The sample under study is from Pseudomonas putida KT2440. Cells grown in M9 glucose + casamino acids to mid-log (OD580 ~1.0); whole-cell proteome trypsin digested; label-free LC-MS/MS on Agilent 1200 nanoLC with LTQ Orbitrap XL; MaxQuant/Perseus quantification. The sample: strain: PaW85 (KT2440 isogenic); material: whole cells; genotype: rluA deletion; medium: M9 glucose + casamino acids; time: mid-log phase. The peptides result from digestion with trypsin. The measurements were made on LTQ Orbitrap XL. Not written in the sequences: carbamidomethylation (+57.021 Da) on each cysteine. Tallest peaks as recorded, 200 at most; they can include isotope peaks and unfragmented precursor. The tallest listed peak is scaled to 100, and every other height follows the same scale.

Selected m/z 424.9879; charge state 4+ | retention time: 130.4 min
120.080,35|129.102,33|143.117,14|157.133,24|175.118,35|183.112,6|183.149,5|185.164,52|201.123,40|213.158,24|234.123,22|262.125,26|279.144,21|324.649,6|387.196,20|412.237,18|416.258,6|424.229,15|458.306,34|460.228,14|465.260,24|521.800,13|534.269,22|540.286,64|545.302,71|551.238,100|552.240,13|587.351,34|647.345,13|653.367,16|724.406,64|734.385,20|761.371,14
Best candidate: ARYCPLLVAIGAHQK
Probability correct: 99%
Mass error: -1.1 ppm
Share of listed intensity explained: 36%
Bonds covered: 7 of 14
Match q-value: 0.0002
Protein match: Imelysin-like domain-containing protein (PP_0909, Q88PE1)
Neutral mass: 1695.922 Da
Annotation: 129.102 y1-H2O; 324.649 b5^2; 412.237 y8^2; 540.286 y5; 551.238 b4; 552.240 b4 isotope; 653.367 y6; 724.406 y7; 761.371 b6